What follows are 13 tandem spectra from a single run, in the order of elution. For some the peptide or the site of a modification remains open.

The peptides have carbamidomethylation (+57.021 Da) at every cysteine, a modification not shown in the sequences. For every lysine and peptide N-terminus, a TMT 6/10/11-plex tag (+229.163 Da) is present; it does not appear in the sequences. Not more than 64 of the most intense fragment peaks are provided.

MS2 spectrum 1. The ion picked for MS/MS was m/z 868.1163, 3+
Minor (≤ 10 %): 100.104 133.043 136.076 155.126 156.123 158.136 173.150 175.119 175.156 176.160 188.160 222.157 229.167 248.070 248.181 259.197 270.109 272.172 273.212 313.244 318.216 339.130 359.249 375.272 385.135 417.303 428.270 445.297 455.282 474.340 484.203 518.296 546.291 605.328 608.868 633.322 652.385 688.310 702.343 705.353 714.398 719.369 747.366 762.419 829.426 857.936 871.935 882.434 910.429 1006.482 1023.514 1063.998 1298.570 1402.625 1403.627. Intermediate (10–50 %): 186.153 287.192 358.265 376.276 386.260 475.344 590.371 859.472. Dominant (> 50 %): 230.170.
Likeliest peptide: GVCSNYLCDSKPGDDVK with an M+1 precursor (0.99)
Modifications: only the fixed ones; Explained intensity: 82%; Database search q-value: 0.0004
Peak annotations:
ion	m/z
y1	376.276
y2	475.344
y3	590.371
y5	762.419
y6	859.472
y7++	608.868
y8++	652.385
b1	287.192
b2	386.260
b3	546.291
b4	633.322
b5	747.366
b6	910.429
b7	1023.514
b9	1298.570
b11++	871.935
b14++	1006.482
b15++	1063.998
y1-NH3	359.249
a1	259.197
a2	358.265
a3	518.296
a4	605.328
a5	719.369
a6	882.434
internal-CS	248.070
internal-PGD	270.109
internal-PGDD	385.135
internal-SK-CO	417.303
internal-SK	445.297
internal-PGDDV	484.203
Imm-C(cam)	133.043
Imm-Y	136.076
whole tag	230.170

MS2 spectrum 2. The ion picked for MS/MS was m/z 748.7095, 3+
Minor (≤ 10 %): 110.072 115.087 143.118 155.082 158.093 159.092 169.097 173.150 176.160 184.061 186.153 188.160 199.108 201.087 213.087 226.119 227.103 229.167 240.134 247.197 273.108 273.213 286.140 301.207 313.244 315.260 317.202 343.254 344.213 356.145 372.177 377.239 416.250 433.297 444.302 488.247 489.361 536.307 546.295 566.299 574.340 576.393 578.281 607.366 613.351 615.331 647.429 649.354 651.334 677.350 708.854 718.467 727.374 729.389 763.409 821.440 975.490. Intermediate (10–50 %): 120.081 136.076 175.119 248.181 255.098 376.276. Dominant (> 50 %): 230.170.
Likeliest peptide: ITYYYDRPDVM[+15.9949]ATFSR with an M+1 precursor (0.35)
Peak annotations:
ion	m/z
y1	175.119
b1	343.254
b2	444.302
b3	607.366
b8++	651.334
b9++	708.854
y1-NH3	158.093
y7-CH4SO	763.409
y9-CH4SO	975.490
a1	315.260
Imm-F	120.081
Imm-Y	136.076
whole tag	230.170

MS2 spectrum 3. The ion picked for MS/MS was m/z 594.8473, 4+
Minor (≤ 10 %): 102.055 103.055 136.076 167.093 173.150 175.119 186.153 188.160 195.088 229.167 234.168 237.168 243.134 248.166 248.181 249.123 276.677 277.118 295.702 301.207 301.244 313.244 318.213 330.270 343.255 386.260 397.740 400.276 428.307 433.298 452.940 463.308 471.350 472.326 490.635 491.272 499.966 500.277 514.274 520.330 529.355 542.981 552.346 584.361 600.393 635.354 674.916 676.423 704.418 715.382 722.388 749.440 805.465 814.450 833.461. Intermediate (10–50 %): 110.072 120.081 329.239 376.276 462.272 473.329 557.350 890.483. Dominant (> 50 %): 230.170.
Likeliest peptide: VVEFEGHKLEFEPK with an M+1 precursor (0.99)
Modifications: only the fixed ones; Explained intensity: 79%; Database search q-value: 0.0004
Peak annotations:
ion	m/z
y1	376.276
y2	473.329
y2++	237.168
y4	749.440
y7++	674.916
b1	329.239
b2	428.307
b3	557.350
b4	704.418
b5	833.461
b6	890.483
b7++	514.274
b8+++	462.272
b9+++	499.966
b10+++	542.981
y3-H2O	584.361
a1	301.244
a3	529.355
a4	676.423
a5	805.465
internal-GH-CO	167.093
internal-GH	195.088
internal-LE	243.134
internal-EF-CO	249.123
internal-EF	277.118
internal-KL	471.350
internal-GHK	552.346
internal-KLE	600.393
Imm-E	102.055
Imm-H	110.072
Imm-F	120.081
whole tag	230.170

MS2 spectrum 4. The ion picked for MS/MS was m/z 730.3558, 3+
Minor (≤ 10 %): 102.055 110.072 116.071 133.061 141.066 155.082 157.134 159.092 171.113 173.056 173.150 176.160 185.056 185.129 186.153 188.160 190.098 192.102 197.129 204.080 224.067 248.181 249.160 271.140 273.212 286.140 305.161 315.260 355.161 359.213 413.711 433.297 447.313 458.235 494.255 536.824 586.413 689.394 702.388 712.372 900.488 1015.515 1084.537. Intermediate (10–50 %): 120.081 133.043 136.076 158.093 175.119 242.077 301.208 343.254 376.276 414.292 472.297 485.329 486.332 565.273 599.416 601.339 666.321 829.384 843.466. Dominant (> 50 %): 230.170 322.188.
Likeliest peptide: IEEELGDCAIYTGADFR with an M+1 precursor (0.99)
Modifications: only the fixed ones; Explained intensity: 60%; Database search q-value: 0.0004
Peak annotations:
ion	m/z
y1	175.119
y2	322.188
y5	565.273
y6	666.321
y7	829.384
b1	343.254
b2	472.297
b3	601.339
b5	843.466
b6	900.488
b7	1015.515
y1-NH3	158.093
y2-NH3	305.161
b4-H2O	712.372
a1	315.260
internal-AI-CO	157.134
internal-LG	171.113
internal-GD	173.056
internal-AI	185.129
internal-LGD	286.140
Imm-E	102.055
Imm-F	120.081
Imm-C(cam)	133.043
Imm-Y	136.076
whole tag	230.170

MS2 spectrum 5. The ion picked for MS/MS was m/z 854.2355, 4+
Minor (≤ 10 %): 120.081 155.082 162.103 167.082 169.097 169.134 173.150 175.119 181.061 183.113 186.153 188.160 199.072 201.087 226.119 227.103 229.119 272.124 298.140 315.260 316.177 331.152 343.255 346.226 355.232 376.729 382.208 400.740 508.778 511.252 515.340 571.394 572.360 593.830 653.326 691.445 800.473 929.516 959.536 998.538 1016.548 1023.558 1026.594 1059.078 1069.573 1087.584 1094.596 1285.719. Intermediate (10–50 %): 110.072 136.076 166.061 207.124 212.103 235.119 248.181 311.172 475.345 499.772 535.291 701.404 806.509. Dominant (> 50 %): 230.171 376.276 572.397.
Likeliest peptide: IGTAEVESAVVLHPNVAEAAVVGYPHPVK with an M+2 precursor (0.99)
Modifications: only the fixed ones; Explained intensity: 75%; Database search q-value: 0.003
Peak annotations:
ion	m/z
y1	376.276
y2	475.345
y3	572.397
y4++	355.232
y5	806.509
y7	1026.594
b1	343.255
b4	572.360
b5	701.404
b6	800.473
b7	929.516
b8	1016.548
b9	1087.584
b11	1285.719
b18++	1023.558
b19++	1059.078
b20++	1094.596
y4-H2O	691.445
b8-H2O	998.538
b9-H2O	1069.573
a1	315.260
internal-AE	201.087
internal-HP-CO	207.124
internal-PN	212.103
internal-EV	229.119
internal-HP	235.119
internal-AEA	272.124
internal-PNV	311.172
internal-PNVA	382.208
internal-PNVAE	511.252
Imm-H	110.072
Imm-Y	136.076
whole tag	230.171

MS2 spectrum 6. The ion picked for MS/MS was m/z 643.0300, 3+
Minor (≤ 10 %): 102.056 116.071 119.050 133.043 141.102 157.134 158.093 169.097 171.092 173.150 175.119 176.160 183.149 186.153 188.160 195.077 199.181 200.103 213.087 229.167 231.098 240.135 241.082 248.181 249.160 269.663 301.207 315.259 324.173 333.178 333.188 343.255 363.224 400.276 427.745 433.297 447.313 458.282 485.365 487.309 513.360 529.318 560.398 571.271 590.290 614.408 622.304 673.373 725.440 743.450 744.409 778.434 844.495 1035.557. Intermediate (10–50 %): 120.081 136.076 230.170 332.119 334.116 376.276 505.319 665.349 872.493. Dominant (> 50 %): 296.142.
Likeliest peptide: IGIETEYLLCEK with an M+1 precursor (0.98)
Modifications: only the fixed ones; Explained intensity: 45%; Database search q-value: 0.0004
Peak annotations:
ion	m/z
y1	376.276
y2	505.319
y3	665.349
y3++	333.178
y4	778.434
b1	343.255
b2	400.276
b3	513.360
b5	743.450
b6	872.493
b7	1035.557
y2-H2O	487.309
y3-H2O++	324.173
b5-H2O	725.440
a1	315.259
a3	485.365
a6	844.495
Imm-E	102.056
Imm-C(cam)	133.043
Imm-Y	136.076
whole tag	230.170

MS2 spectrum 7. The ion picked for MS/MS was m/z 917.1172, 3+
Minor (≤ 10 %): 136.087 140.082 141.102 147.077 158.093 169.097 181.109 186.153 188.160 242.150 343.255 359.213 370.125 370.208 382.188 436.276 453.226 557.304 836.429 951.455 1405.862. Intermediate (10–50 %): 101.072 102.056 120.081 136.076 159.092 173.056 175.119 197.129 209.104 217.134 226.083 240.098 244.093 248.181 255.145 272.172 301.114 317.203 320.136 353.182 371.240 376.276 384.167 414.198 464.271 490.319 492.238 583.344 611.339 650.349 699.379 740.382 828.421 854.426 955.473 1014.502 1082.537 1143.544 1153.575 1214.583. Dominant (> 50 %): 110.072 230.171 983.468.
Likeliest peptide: SFFENEVAPFHAEWEAAGEVPR with an M+1 precursor (0.99)
Modifications: only the fixed ones; Explained intensity: 72%; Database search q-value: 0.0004
Peak annotations:
ion	m/z
y1	175.119
y2	272.172
y3	371.240
y5	557.304
y7	699.379
y8	828.421
y9	1014.502
y10	1143.544
y11	1214.583
b1	317.203
b2	464.271
b3	611.339
b4	740.382
b5	854.426
b6	983.468
b7	1082.537
b8	1153.575
y1-NH3	158.093
y2-NH3	255.145
a2	436.276
a3	583.344
a6	955.473
internal-AP-CO	141.102
internal-AP	169.097
internal-HA-CO	181.109
internal-VP	197.129
internal-HA	209.104
internal-EN-H2O	226.083
internal-EN	244.093
internal-PFH	382.188
internal-NEVA	414.198
internal-APFH	453.226
Imm-E	102.056
Imm-H	110.072
Imm-F	120.081
Imm-W	159.092
whole tag	230.171

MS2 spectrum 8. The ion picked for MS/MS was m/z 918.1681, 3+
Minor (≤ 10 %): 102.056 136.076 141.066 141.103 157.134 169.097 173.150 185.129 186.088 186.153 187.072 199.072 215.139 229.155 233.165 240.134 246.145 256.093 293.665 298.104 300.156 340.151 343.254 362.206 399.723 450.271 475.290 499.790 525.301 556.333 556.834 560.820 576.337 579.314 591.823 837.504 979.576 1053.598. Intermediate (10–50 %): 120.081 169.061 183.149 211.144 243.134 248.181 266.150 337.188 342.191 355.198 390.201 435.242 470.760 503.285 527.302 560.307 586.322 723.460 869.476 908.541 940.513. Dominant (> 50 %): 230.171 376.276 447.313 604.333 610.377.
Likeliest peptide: CLTPPAALEGESGFLAANLYAK with an M+1 precursor (0.99)
Modifications: only the fixed ones; Explained intensity: 75%; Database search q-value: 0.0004
Peak annotations:
ion	m/z
y1	376.276
y2	447.313
y3	610.377
y4	723.460
y5	837.504
y6	908.541
y7	979.576
b1	390.201
b2	503.285
b3	604.333
b6	869.476
b7	940.513
b8	1053.598
b3-H2O	586.322
a1	362.206
a2	475.290
a3	576.337
internal-PA-CO	141.103
internal-AL-CO	157.134
internal-EG-H2O	169.061
internal-PA	169.097
internal-AL	185.129
internal-AN	186.088
internal-EG	187.072
internal-LT	215.139
internal-PAA	240.134
internal-LE	243.134
internal-PPA	266.150
internal-LEG	300.156
internal-PPAA	337.188
internal-PPAAL	450.271
internal-PPAALE	579.314
Imm-E	102.056
Imm-F	120.081
Imm-Y	136.076
whole tag	230.171

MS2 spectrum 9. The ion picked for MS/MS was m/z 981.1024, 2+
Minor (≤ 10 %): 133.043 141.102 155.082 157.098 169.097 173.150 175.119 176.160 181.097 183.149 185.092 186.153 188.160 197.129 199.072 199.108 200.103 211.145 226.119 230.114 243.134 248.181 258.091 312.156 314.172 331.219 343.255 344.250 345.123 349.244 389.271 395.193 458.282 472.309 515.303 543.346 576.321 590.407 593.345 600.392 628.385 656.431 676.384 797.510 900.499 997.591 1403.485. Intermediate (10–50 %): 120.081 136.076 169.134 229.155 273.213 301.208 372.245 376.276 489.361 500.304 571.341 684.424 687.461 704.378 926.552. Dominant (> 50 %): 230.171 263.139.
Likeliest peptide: AAQALLEAYLPTLK with an M+1 precursor (0.99)
Modifications: only the fixed ones; Explained intensity: 59%; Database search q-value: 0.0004
Peak annotations:
ion	m/z
y1	376.276
y2	489.361
y3	590.407
y4	687.461
b1	301.208
b2	372.245
b3	500.304
b4	571.341
b5	684.424
b6	797.510
b7	926.552
b8	997.591
a1	273.213
a2	344.250
a3	472.309
a4	543.346
a5	656.431
internal-PT-H2O	181.097
internal-LP-CO	183.149
internal-PT	199.108
internal-AQ	200.103
internal-LP	211.145
internal-LE	243.134
internal-LEA	314.172
Imm-Y	136.076
whole tag	230.171

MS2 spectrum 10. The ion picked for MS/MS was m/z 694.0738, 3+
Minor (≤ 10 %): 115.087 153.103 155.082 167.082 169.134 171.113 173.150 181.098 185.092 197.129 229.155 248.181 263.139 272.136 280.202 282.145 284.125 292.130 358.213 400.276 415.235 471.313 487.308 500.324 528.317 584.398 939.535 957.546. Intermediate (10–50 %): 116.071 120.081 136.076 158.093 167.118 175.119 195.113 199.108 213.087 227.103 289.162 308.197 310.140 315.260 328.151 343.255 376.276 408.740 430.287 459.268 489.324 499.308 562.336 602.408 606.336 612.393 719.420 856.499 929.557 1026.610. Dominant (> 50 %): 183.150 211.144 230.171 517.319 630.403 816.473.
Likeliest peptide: LSSLPETPPLPLFGIGGR (0.99)
Modifications: only the fixed ones; Explained intensity: 86%; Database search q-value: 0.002; Specificity: one end was not made by the enzyme
Peak annotations:
ion	m/z
y1	175.119
y3	289.162
y5	459.268
y6	606.336
y7	719.420
y8	816.473
y8++	408.740
y9	929.557
y10	1026.610
y11++	562.336
b1	343.255
b2	430.287
b3	517.319
b4	630.403
b6	856.499
b7	957.546
y1-NH3	158.093
y3-NH3	272.136
b3-H2O	499.308
b4-H2O	612.393
b7-H2O	939.535
a1	315.260
a3	489.324
a4	602.408
internal-PP-CO	167.118
internal-GI	171.113
internal-TP-H2O	181.098
internal-LP-CO	183.150
internal-PP	195.113
internal-TP	199.108
internal-LP	211.144
internal-PE	227.103
internal-PPL	308.197
internal-PET-H2O	310.140
internal-PET	328.151
internal-PLF	358.213
internal-PLFG	415.235
internal-PLFGI	528.317
Imm-F	120.081
whole tag	230.171

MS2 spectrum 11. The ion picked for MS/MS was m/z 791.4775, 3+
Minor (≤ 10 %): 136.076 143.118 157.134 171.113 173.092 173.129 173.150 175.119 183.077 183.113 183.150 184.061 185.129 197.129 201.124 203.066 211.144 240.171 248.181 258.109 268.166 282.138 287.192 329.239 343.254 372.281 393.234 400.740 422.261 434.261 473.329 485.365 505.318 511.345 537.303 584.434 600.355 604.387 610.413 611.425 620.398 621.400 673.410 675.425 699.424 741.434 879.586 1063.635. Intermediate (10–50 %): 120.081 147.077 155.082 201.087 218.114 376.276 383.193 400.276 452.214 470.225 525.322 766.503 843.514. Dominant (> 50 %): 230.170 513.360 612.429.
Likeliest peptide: IGTTAIGIATAEGVVIAVEK with an M+1 precursor (0.75)
Peak annotations:
ion	m/z
y1	376.276
y2	505.318
y3	604.387
y4	675.425
b1	343.254
b2	400.276
b5	673.410
b7	843.514
a2	372.281
a3	473.329
whole tag	230.170

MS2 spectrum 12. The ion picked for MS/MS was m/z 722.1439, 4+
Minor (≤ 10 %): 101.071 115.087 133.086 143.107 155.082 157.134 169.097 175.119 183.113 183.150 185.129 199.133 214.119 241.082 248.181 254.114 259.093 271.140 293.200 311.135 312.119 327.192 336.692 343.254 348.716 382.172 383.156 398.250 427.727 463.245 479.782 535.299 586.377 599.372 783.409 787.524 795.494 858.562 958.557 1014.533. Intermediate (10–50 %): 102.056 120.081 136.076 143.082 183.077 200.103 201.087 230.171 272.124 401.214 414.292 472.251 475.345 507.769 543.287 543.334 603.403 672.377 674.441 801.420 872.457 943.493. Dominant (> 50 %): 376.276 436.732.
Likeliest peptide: IAEEEAAAAAAQAEAEAQAALAQVK with an M+2 precursor (0.95)
Modifications: only the fixed ones; Explained intensity: 45%; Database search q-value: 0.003
Peak annotations:
ion	m/z
y1	376.276
y2	475.345
y3	603.403
y4	674.441
y5	787.524
y6	858.562
b1	343.254
b2	414.292
b3	543.334
b4	672.377
b5	801.420
b6	872.457
b7	943.493
b8	1014.533
y3-NH3	586.377
b5-H2O	783.409
internal-AAA	214.119
internal-EAA-H2O	254.114
internal-AAQ	271.140
internal-EAA	272.124
Imm-Q	101.071
Imm-E	102.056
whole tag	230.171

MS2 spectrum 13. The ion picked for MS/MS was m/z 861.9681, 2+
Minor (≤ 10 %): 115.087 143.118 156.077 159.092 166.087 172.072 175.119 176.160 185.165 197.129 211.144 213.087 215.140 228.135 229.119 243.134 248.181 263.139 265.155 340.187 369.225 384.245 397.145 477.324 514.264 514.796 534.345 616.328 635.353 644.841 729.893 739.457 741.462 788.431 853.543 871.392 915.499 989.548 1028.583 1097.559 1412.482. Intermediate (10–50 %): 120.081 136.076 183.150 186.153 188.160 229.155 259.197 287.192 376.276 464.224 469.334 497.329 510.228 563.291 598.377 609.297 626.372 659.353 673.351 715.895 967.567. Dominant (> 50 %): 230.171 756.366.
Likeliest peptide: no peptide assigned

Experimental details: The specimen is from Emiliania huxleyi. Proteins were cut into peptides with trypsin. Data were collected with HCD fragmentation on Q Exactive HF.